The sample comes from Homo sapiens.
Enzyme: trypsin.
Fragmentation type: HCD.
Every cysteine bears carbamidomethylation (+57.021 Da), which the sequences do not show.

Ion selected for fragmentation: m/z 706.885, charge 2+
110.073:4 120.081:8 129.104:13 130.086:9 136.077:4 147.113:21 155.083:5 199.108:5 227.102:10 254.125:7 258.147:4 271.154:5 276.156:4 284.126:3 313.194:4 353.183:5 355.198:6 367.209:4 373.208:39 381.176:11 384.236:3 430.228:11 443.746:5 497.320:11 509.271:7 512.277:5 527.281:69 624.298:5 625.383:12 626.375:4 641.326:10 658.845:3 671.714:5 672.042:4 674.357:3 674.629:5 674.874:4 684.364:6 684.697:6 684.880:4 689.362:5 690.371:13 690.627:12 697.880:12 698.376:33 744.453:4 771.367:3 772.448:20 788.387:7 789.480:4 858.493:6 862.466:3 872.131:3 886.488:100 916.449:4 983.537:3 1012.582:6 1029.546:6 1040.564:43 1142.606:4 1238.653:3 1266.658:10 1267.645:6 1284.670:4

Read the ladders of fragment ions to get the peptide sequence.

The precursor has m/z 706.885 and charge 2+, which gives a neutral mass of 1411.755 Da.

y series, reading in from the C-terminus, initial value water plus a proton (19.018):
y1 147.113: +128.095 = K
y2 276.156: +129.043 = E
y3 373.208: +97.052 = P
y4 430.228: +57.020 = G
y5 527.281: +97.053 = P
y6 641.326: +114.045 = N
y7 788.387: +147.061 = F
y8 916.449: +128.062 = Q
y9 1029.546: +113.097 = L/I
Intact peptide (MH+) less the final y ion: 383.22 = unidentified residues

The b-ion series, read from the N-terminus, with a start of 1.007 (one proton):
b2 271.154: +270.147 = a gap that may be N + R (this step gives no order)
b3 384.236: +113.082 = L/I
b4 497.320: +113.084 = L/I
b5 625.383: +128.063 = Q
b6 772.448: +147.065 = F
b7 886.488: +114.040 = N
b8 983.537: +97.049 = P
b9 1040.564: +57.027 = G
b11 1266.658: +226.094 = a gap that may be E + P (this step gives no order)
Beyond the last b ion, up to the whole peptide (MH+, less water): 128.09 = K

These singly charged ions give only part of the sequence: [gap 270.147]LLQFNPGPEK. Any L could be I.

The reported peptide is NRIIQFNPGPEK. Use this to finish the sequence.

270.147 = NR (calculated 270.144)
Its calculated mass is 1411.757 Da, and the precursor gives 1411.755.

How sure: very high, 99%
Matched peaks:
147.113  y1
276.156  y2
373.208  y3
430.228  y4
527.281  y5
641.326  y6
788.387  y7
916.449  y8
1029.546  y9
1142.606  y10
271.154  b2
384.236  b3
497.320  b4
625.383  b5
772.448  b6
886.488  b7
443.746  b7^2
983.537  b8
1040.564  b9
1266.658  b11
130.086  y1-NH3
258.147  y2-H2O
355.198  y3-H2O
509.271  y5-H2O
624.298  y6-NH3
771.367  y7-NH3
254.125  b2-NH3
367.209  b3-NH3
512.277  b9-NH3^2
744.453  a6
858.493  a7
697.880  parent-H2O^2
698.376  parent-NH3^2
155.083  int PG
199.108  int PE-CO
227.102  int PE
284.126  int GPE
381.176  int PGPE
120.081  F immonium